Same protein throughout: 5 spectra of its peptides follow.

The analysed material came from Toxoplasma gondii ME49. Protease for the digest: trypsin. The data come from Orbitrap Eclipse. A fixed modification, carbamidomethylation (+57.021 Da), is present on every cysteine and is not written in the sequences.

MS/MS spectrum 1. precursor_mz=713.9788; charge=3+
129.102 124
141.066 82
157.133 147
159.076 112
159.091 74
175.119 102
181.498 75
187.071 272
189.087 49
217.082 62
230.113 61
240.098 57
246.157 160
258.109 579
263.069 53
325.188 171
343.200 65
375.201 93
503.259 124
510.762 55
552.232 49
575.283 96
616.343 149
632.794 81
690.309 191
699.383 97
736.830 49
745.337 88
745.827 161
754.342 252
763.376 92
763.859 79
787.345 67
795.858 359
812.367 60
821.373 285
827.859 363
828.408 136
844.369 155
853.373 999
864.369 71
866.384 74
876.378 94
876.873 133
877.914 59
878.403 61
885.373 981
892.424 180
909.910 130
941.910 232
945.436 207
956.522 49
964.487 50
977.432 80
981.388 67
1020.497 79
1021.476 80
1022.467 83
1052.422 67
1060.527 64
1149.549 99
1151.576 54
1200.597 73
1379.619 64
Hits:
  ADAIDM[+15.9949]QDDEKEM[+15.9949]LQEAR (very high)
Fragment annotation: 853.373 y14-CH4SO²⁺; 885.373 y14²⁺; 258.109 b3; 827.859 y13²⁺; 795.858 y13-CH4SO²⁺; 187.071 b2; 754.342 y12²⁺; 941.910 y15²⁺; 945.436 y16-CH4SO²⁺; 690.309 y11²⁺; 892.424 y7; 745.827 y12-NH3²⁺; 246.157 y2; 616.343 y5; 876.873 y14-H2O²⁺ isotope; 909.910 y15-CH4SO²⁺; 503.259 y4; 159.076 a2; 175.119 y1; 1149.549 y9; 699.383 y6-CH4SO; 575.283 y9²⁺; 876.378 y14-H2O²⁺; 375.201 y3; 763.376 y6; 745.337 y12-H2O²⁺; 632.794 y10²⁺; 977.432 y16²⁺; 1379.619 y11; 230.113 a3; 240.098 b3-H2O; 510.762 y8²⁺; 263.069 int DM[+15.9949]; 956.522 y8-CH4SO

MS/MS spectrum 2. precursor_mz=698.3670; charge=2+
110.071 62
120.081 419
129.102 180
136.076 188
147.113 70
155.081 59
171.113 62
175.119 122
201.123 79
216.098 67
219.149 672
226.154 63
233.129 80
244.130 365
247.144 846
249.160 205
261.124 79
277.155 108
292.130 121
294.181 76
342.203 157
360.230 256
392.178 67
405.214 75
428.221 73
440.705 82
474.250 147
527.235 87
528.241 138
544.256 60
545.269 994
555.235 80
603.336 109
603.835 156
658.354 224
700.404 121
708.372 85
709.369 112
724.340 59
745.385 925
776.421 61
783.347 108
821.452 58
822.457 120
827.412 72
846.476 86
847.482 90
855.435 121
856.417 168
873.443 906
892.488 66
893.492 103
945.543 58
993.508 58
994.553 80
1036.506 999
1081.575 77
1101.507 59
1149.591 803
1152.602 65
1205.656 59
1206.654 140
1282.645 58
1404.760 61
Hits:
  FVLYQSLPGSER (very high)
Fragment annotation: 1036.506 y9; 545.269 y5; 745.385 y7; 873.443 y8; 247.144 b2; 1149.591 y10; 219.149 a2; 120.081 imm(F); 360.230 b3; 658.354 y6; 249.160 int LY-CO; 136.076 imm(Y); 856.417 y8-NH3; 528.241 y5-NH3; 175.119 y1; 855.435 y8-H2O; 292.130 int YQ; 277.155 int LY; 201.123 int SL; 405.214 int LYQ; 428.221 y8-H2O²⁺; 216.098 int QS; 155.081 int PG

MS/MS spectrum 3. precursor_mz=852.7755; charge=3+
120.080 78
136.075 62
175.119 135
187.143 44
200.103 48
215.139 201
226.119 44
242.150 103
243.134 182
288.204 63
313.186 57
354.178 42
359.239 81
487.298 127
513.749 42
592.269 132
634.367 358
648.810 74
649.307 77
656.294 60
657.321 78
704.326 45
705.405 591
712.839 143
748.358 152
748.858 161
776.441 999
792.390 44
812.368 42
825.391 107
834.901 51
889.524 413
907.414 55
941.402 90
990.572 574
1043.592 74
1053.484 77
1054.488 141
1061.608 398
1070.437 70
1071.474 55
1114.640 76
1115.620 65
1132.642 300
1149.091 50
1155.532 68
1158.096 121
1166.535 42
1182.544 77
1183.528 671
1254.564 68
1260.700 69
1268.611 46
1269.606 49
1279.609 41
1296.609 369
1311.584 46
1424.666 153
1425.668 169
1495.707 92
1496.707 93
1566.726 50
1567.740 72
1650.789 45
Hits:
  LEETYRDFELQAATLAAFQALR (very high)
Fragment annotation: 776.441 y7; 1183.528 b9; 705.405 y6; 990.572 y9; 889.524 y8; 1061.608 y10; 1296.609 b10; 634.367 y5; 1132.642 y11; 215.139 a2; 243.134 b2; 1425.668 b11 isotope; 748.858 b12²⁺ isotope; 1424.666 b11; 748.358 b12²⁺; 712.839 b11²⁺; 1054.488 b8; 175.119 y1; 592.269 b9²⁺; 487.298 y4; 825.391 b14-H2O²⁺; 242.150 int LQ; 1496.707 b12 isotope; 1495.707 b12; 359.239 y3; 120.080 imm(F); 649.307 b10²⁺ isotope; 1114.640 y11-H2O; 1043.592 y10-H2O; 648.810 b10²⁺; 1260.700 y12; 1155.532 a9; 1115.620 y11-NH3; 288.204 y2; 136.075 imm(Y); 313.186 int LQA; 907.414 b7; 1149.091 y20-NH3²⁺; 1269.606 a10 isotope; 200.103 int QA; 1268.611 a10; 704.326 b11-NH3²⁺; 792.390 b6

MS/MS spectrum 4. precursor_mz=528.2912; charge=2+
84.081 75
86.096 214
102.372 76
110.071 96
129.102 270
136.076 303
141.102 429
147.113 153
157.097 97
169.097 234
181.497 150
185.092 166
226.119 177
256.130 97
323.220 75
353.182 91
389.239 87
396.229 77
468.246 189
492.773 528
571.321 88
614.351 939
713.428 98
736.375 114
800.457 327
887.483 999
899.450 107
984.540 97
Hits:
  APSSVPQLEK (very high)
Fragment annotation: 887.483 y8; 614.351 y5; 492.773 y9²⁺; 141.102 a2; 800.457 y7; 129.102 y1-H2O; 169.097 b2; 86.096 imm(L/I); 468.246 int PQLE; 226.119 int PQ; 185.092 int PS; 147.113 y1; 713.428 y6; 157.097 int PS-CO; 256.130 b3; 984.540 y9; 389.239 y3; 84.081 imm(K-NH3)

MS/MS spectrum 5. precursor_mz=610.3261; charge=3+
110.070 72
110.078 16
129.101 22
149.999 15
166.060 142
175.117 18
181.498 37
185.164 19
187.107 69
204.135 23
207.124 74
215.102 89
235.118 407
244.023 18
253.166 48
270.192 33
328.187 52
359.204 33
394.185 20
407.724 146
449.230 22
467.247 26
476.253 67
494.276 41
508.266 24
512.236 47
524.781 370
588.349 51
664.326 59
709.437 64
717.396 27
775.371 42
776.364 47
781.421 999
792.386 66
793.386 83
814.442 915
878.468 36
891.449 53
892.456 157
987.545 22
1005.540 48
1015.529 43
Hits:
  LRPGEIDPHPETKPSR (very high)
Fragment annotation: 781.421 b7; 814.442 y7; 235.118 int PH; 524.781 y9²⁺; 407.724 y7²⁺; 207.124 int PH-CO; 110.070 imm(H); 476.253 y8²⁺; 588.349 y5; 253.166 b2-NH3; 512.236 int PGEID; 1015.529 b9; 878.468 b8; 270.192 b2; 359.204 y3; 717.396 y6; 467.247 y8-H2O²⁺; 508.266 b9²⁺; 175.117 y1
Probably mixed in: DVIVQSQSGTGK, 2+, precursor 609.82. Ions: 204.135 y2; 215.102 b2; 328.187 b3; 664.326 y7; 792.386 y8; 891.449 y9

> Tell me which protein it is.
Myb family DNA-binding domain-containing protein (TGME49_275480, S8GDA5).

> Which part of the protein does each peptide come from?
LRPGEIDPHPETKPSR (146-161), ADAIDMQDDEKEMLQEAR (162-179), APSSVPQLEK (665-674), FVLYQSLPGSER (731-742), LEETYRDFELQAATLAAFQALR (789-810).

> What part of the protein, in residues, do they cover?
Sequence coverage is 9% (78 of 888 residues).